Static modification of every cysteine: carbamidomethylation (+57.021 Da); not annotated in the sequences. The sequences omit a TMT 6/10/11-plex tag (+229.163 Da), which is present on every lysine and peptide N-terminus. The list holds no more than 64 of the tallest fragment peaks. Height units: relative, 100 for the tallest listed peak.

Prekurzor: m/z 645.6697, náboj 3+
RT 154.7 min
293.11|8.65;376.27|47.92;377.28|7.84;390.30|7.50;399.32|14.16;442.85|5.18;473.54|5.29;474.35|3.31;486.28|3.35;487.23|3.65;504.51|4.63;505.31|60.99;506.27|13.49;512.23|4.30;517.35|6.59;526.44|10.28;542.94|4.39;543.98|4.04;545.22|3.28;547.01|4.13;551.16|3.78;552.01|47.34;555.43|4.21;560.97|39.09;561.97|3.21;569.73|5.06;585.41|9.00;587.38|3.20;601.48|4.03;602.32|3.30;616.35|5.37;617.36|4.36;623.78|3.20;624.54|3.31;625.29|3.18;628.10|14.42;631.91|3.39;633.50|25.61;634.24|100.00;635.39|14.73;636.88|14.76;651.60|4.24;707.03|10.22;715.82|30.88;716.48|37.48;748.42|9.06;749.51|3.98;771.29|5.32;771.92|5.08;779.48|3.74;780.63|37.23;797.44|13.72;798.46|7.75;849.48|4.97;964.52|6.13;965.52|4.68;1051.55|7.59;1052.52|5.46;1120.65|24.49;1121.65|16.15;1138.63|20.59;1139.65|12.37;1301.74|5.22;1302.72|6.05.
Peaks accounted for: 376.27 -> y1 +K, 505.31 -> y2 +E, 634.24 -> y3 +E, 797.44 -> y4 +Y, 399.32 -> y4++, 442.85 -> y5++ +S, 486.28 -> y6++ +S, 585.41 -> b3 +LLE, 293.11 -> b3++, 748.42 -> b4 +Y, 849.48 -> b5 +T, 964.52 -> b6 +D, 1051.55 -> b7 +S, 526.44 -> b7++, 1138.63 -> b8 +S, 1301.74 -> b9 +Y, 715.82 -> b10++ +E, 780.63 -> b11++ +E, 487.23 -> y2-H2O, 616.35 -> y3-H2O, 779.48 -> y4-H2O, 517.35 -> b7-H2O++, 1120.65 -> b8-H2O, 560.97 -> b8-H2O++, 707.03 -> b10-H2O++, 377.28 -> y1 iso1, 506.27 -> y2 iso1, 635.39 -> y3 iso1, 749.51 -> b4 iso1, 798.46 -> y4 iso1, 965.52 -> b6 iso1, 1052.52 -> b7 iso1, 1121.65 -> b8-H2O iso1, 1139.65 -> b8 iso1
Candidates, best first: {"LLEYTDSSYEEK": "99%"}
Modifications: only the fixed ones
Calculated mass: 1933.9926 Da
Precursor mass error: -2.8 ppm
Share of listed intensity explained: 70%
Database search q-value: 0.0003
Precursor neutral mass: 1933.987 Da
Peptide ends: one end was not made by the enzyme
Stretches of unproven order: L1-E3

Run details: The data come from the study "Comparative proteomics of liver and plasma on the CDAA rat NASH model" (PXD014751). Source organism: Rattus norvegicus. Sample details: strain: Han Wistar (RjHan:WI); time: 12 weeks on diet; diet: CDAA and CSAA animals mixed in one TMT plex. Enzyme used for proteolysis: trypsin. Peptides were fragmented with CID and the spectra were recorded on Orbitrap Fusion Lumos. Fragment tolerance: 0.5 m/z.